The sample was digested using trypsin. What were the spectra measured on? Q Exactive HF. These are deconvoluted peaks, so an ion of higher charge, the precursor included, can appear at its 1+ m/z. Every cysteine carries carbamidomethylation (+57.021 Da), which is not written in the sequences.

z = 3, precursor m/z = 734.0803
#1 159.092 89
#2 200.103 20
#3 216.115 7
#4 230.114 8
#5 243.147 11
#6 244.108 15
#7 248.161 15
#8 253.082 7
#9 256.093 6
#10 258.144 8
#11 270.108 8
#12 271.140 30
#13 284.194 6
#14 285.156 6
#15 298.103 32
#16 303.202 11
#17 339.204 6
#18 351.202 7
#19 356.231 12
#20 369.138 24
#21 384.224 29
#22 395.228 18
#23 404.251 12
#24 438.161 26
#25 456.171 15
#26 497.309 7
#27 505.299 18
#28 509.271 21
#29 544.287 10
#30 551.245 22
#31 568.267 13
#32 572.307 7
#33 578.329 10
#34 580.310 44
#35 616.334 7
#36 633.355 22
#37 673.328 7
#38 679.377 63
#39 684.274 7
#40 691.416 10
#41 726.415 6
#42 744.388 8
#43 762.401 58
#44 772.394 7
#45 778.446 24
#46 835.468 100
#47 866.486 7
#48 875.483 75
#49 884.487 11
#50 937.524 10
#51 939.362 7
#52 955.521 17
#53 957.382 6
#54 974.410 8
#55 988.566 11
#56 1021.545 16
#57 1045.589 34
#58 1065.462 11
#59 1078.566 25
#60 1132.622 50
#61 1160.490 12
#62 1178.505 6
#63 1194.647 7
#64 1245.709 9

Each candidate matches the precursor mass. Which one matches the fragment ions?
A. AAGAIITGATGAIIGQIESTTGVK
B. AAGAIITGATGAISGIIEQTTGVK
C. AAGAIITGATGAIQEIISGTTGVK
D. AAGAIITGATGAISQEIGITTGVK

AAGAIITGATGAISGIIEQTTGVK, candidate B. The b and y ion matches total 12 for A, 17 for B, 12 for C and 13 for D.

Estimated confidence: confident
Annotated peaks:
m/z 303.202: y3
m/z 404.251: y4
m/z 505.299: y5
m/z 633.355: y6
m/z 762.401: y7
m/z 875.483: y8
m/z 988.566: y9
m/z 1045.589: y10
m/z 1132.622: y11
m/z 1245.709: y12
m/z 200.103: b3
m/z 271.140: b4
m/z 384.224: b5
m/z 497.309: b6
m/z 726.415: b9
m/z 884.487: b11
m/z 955.521: b12
m/z 616.334: y6-NH3
m/z 744.388: y7-H2O
m/z 1194.647: b15-H2O
m/z 243.147: a4
m/z 356.231: a5
m/z 230.114: TGA internal
m/z 258.144: ISG internal
m/z 284.194: GII internal